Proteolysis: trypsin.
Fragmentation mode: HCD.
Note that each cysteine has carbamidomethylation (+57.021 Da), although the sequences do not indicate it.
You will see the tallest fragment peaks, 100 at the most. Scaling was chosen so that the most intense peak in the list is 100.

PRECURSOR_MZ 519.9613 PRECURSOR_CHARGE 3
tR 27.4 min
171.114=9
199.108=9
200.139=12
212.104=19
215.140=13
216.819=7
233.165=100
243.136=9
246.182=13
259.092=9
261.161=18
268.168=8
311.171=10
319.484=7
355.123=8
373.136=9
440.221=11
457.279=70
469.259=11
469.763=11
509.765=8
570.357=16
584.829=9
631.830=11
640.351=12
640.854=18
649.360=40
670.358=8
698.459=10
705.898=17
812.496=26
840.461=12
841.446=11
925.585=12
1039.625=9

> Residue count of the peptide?
13 amino acid residues.

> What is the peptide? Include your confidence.
FLEENINKLPNVK
P(correct): 0.99

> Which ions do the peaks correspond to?
212.104 int PN; 215.140 int LE-CO; 233.165 a2+; 243.136 int LE; 246.182 y2+; 259.092 int EE; 261.161 b2+; 311.171 int PNV; 355.123 int EEN-H2O; 373.136 int EEN; 457.279 y4+; 570.357 y5+; 640.351 y11-H2O++; 640.854 y11-NH3++; 649.360 y11++; 698.459 y6+; 705.898 y12++; 812.496 y7+; 925.585 y8+; 1039.625 y9+

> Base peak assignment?
The ion a2+ gives the peak at m/z 233.165; it corresponds to the first 2 residues (FL), charge 1+, minus CO.

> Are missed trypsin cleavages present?
1, C-terminal to K8.

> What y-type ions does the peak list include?
y2, y4, y5, y6, y7, y8, y9, y11 and y12.